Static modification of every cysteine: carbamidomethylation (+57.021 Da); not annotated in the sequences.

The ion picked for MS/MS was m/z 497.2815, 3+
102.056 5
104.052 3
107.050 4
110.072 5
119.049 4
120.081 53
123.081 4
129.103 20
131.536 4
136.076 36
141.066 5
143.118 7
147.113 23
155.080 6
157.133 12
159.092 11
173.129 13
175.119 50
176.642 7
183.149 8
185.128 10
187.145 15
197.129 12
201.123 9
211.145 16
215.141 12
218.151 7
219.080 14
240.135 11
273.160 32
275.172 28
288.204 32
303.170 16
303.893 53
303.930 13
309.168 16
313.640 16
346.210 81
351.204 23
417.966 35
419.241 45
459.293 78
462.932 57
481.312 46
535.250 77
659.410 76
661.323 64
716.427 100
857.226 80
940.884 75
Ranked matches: {"TLM[Oxidation]ALDLGSLIAGAK": "99%"}
Formula: C65H116N16O21S
Calculated mass: 1488.8222 Da
Share of listed intensity explained: 37%
Bond coverage: 9 of 14
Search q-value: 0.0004
Protein: Clp R domain-containing protein (PPAR00522_LOCUS20450, A0A7S0YRK3)
Neutral mass: 1488.823 Da
Explained peaks:
immonium M	104.052
y1-H2O	129.103
y1	147.113
a2	187.145
b2-H2O	197.129
y2-NH3	201.123
b2	215.141
y2	218.151
y3	275.172
y4	346.210
y5	459.293
y7	659.410
b6	661.323
y8	716.427

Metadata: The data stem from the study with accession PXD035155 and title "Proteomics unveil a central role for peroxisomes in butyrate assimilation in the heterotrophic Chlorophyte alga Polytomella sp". The sample was sourced from Polytomella sp. SAG 198.80. Protease for the digest: trypsin. Measured on Q Exactive HF.